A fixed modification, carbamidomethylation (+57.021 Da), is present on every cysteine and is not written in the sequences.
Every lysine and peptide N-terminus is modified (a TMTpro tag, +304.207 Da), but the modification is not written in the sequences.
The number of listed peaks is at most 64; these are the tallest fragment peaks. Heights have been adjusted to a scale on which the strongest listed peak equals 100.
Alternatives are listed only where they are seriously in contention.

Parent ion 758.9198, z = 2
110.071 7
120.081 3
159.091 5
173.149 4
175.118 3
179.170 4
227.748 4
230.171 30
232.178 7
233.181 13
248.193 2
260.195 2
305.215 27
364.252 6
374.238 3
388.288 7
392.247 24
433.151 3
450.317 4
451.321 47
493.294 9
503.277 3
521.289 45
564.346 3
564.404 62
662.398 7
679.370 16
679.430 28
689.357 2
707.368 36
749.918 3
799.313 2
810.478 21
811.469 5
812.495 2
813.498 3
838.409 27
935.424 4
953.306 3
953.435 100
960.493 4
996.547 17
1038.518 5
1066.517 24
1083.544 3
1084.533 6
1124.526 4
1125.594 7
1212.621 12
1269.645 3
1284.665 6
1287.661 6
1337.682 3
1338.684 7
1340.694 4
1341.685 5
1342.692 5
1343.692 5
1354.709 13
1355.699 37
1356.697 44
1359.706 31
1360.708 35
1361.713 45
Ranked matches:
1. SEWMDLK - very strong
Modifications: only the fixed ones; Elemental formula: C56[13C]14H111N11[15N]4O19S; Calculated monoisotopic mass: 1515.8252 Da; Error: -0.1 ppm; Matched intensity: 58%; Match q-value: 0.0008; Protein: La-related protein 7 (LARP7, Q4G0J3); Protein's organism: Homo sapiens; Precursor neutral mass: 1515.825 Da; Stretches of unproven order: none
What each peak is:
mz,ion
159.091,immonium W
305.215,cleaved tag
364.252,a1
392.247,b1
433.151,int WMD
451.321,y1
493.294,a2
503.277,b2-H2O
521.289,b2
564.404,y2
662.398,y3-NH3
679.370,a3
679.430,y3
689.357,b3-H2O
707.368,b3
749.918,precursor-H2O++
810.478,y4
838.409,b4
935.424,b5-H2O
953.435,b5
996.547,y5
1038.518,a6
1066.517,b6
1125.594,y6

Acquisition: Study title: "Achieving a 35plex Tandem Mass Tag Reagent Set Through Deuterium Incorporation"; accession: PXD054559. Species: Homo sapiens. Experimental condition: material: cells. The digestion used trypsin. Ion dissociation was performed by HCD.